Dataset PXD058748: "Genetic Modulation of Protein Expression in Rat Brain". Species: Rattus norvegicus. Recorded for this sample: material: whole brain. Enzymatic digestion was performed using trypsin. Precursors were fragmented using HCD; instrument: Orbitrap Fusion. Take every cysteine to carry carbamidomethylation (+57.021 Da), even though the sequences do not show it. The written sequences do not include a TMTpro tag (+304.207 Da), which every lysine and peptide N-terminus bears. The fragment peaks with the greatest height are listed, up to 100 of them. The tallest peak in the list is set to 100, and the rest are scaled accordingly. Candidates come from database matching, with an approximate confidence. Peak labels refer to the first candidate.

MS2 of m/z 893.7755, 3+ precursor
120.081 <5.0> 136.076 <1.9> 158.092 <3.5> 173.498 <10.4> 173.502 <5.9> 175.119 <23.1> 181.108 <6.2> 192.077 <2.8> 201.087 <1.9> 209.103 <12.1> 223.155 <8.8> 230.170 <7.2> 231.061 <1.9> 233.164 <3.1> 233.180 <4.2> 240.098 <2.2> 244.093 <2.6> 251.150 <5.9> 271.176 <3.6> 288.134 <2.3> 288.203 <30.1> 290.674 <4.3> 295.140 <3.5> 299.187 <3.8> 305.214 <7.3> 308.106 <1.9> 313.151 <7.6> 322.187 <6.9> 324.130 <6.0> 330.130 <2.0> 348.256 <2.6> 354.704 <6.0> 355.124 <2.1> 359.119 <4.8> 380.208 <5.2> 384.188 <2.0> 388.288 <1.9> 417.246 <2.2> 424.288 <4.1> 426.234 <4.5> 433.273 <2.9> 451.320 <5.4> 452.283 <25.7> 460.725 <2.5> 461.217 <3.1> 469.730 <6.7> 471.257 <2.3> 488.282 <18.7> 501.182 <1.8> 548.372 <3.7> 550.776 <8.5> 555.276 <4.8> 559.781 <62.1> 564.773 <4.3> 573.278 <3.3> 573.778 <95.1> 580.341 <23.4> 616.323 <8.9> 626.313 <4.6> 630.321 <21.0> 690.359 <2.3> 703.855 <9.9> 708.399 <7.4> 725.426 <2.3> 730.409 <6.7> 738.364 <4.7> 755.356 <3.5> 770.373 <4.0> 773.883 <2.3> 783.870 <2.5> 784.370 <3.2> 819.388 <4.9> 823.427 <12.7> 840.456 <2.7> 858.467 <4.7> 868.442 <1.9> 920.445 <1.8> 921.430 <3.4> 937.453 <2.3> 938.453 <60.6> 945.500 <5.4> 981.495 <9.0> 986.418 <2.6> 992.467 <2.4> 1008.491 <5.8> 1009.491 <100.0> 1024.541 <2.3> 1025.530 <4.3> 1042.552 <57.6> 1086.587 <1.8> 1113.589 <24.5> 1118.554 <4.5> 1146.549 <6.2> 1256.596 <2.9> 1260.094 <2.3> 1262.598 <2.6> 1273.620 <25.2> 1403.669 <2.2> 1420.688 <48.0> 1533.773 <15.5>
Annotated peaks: y(1)+ +R at 175.119, y(2)+ +I at 288.203, y(3)+ +E at 417.246, y(4)+ +A at 488.282, y(6)+ +LE at 730.409, y(7)+ +Q at 858.467, y(8)+ +S at 945.500, y(9)+ +P at 1042.552, y(10)+ +A at 1113.589, y(11)+ +C at 1273.620, y(12)+ +F at 1420.688, y(13)+ +I at 1533.773, b(1)+ +F at 452.283, b(2)+ +Q at 580.341, b(3)+ +Q at 708.399, b(4)+ +D at 823.427, b(5)+ +D at 938.453, b(6)+ +A at 1009.491, b(7)+ +H at 1146.549, b(7)++ at 573.778, b(8)++ +I at 630.321, b(9)++ +F at 703.855, b(10)++ +C at 783.870, b(11)++ +A at 819.388, y(1)-NH3+ at 158.092, y(2)-NH3+ at 271.176, y(4)-NH3+ at 471.257, y(7)-H2O+ at 840.456, y(9)-H2O+ at 1024.541, y(9)-NH3+ at 1025.530, y(11)-NH3+ at 1256.596, y(12)-NH3+ at 1403.669, b(5)-H2O+ at 920.445, b(5)-NH3+ at 921.430, b(6)-NH3+ at 992.467, b(7)-H2O++ at 564.773, a(1)+ at 424.288, a(6)+ at 981.495, a(7)+ at 1118.554, int. AH-CO at 181.108, int. EA at 201.087, int. AH at 209.103, int. HI-CO at 223.155, int. DD at 231.061, int. QD at 244.093, int. HI at 251.150, int. PSQ-H2O at 295.140, int. FC at 308.106, int. PSQ at 313.151, int. AHI at 322.187, int. DAH at 324.130, int. EAE at 330.130, int. QDD at 359.119, int. APSQ at 384.188, int. PSQL at 426.234, int. PSQLE at 555.276, int. PSQLEA at 626.313, F immonium at 120.081, cleaved tag at 305.214, b(10)++ iso1 at 784.370
Peptide call: FQQDDAHIFCAPSQLEAEIR - 99%
Mods: only the fixed ones
Chemical formula: C111[13C]7H180N30[15N]2O37S
Theoretical neutral mass: 2678.3083 Da
Precursor error: -1.4 ppm
Cleavages seen: 18 of 19
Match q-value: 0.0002
Protein match: Threonine--tRNA ligase, mitochondrial (Tars2, Q68FW7)
Protein positions: 459-478
Protein's organism: Rattus norvegicus